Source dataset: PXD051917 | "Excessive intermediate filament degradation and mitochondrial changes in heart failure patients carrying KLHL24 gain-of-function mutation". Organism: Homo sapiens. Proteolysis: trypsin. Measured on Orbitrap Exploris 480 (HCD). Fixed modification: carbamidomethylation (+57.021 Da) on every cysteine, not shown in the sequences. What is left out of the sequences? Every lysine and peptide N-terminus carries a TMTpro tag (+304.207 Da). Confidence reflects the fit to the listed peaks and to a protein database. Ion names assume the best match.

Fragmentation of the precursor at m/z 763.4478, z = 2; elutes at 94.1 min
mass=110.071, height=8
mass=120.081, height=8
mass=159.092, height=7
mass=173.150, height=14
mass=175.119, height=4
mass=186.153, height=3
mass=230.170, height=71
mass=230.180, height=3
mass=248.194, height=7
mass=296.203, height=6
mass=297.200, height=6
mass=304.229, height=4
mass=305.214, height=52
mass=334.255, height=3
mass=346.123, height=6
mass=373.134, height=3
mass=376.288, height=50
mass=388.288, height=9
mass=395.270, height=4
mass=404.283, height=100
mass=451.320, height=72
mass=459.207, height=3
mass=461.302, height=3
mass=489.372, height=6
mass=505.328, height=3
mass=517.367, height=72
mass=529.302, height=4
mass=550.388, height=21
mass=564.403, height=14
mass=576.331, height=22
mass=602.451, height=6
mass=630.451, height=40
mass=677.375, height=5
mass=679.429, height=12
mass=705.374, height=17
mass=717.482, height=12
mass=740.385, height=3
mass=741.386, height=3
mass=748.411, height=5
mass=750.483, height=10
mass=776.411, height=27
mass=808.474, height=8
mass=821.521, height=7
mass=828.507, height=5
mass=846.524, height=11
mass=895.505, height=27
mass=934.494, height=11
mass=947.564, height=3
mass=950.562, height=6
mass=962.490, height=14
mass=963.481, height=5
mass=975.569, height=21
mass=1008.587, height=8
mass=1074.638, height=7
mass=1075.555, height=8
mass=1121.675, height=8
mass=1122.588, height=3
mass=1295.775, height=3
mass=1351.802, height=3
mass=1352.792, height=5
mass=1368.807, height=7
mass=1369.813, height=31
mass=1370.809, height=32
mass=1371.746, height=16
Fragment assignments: 451.320 y1 | 564.403 y2 | 750.483 y3 | 821.521 y4 | 950.562 y5 | 404.283 b1 | 461.302 b2 | 576.331 b3 | 705.374 b4 | 776.411 b5 | 962.490 b6 | 376.288 a1 | 677.375 a4 | 748.411 a5 | 934.494 a6 | 373.134 int. GDEA | 159.092 immonium W | 305.214 cleaved tag
Call: VGDEAWIK
Estimated confidence: 0.99
Alternatives: none
Mods: only the fixed ones; Bonds covered: 7 of 7; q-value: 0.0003; Protein's organism: Homo sapiens; Neutral mass: 1524.881 Da
Likely interfering peptide: VLISEEVK [z=2] - 517.367 b2 | 550.388 y2 | 630.451 b3 | 679.429 y3 | 717.482 b4 | 808.474 y4 | 846.524 b5 | 895.505 y5 | 975.569 b6 | 1008.587 y6 | 1074.638 b7 | 1121.675 y7